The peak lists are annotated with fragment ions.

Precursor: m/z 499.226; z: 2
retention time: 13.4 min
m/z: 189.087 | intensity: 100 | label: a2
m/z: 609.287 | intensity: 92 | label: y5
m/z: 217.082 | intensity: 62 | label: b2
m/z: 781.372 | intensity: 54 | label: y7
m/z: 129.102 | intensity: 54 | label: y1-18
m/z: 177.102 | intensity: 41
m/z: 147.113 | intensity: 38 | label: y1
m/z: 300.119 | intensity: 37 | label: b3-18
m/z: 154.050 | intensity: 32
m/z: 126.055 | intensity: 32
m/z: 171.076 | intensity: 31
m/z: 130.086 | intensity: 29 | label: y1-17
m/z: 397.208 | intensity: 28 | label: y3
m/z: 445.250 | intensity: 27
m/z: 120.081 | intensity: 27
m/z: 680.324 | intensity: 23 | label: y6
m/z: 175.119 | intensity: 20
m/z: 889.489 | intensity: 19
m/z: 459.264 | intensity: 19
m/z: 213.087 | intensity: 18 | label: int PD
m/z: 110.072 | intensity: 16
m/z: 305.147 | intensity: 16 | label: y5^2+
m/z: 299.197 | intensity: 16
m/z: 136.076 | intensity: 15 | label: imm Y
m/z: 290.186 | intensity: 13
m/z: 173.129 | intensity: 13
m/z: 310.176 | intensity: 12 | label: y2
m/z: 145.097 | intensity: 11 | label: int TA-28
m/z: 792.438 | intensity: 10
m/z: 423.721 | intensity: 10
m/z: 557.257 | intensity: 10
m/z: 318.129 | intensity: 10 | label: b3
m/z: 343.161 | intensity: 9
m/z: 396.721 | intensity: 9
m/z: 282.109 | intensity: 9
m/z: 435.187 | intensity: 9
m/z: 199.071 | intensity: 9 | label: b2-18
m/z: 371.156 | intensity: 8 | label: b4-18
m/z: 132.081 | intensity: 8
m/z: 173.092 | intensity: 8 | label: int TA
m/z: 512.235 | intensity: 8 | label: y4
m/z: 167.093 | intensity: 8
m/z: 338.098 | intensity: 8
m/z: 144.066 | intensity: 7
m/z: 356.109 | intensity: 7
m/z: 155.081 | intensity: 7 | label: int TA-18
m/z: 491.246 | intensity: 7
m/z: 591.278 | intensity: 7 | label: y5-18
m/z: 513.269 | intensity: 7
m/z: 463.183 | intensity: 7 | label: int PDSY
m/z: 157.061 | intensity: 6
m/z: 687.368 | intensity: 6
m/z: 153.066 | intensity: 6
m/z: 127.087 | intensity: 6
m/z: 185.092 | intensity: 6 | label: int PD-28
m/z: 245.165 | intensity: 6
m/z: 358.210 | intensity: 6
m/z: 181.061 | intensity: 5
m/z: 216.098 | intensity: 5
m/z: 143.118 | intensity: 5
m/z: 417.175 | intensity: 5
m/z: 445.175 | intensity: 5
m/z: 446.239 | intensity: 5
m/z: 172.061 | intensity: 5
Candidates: {"SETAPDSYK": "99%"}
PTMs: none
Chemical formula: C42H64N10O18
Protein match: Ensconsin (MAP7, Q14244)
Protein positions: 20-28
Taxon: Homo sapiens
Order taken from the database: S1-E2

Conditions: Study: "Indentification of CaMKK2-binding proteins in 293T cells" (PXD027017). Taxonomy: Homo sapiens. The sample: strain: HEK293T; material: cells; genotype: Flag empty vector; treatment: pull-down control (Flag empty vector); extract: anti-Flag immunoprecipitate. The proteins were cleaved with trypsin. The mass spectrometer used was Q Exactive, with HCD as the fragmentation method.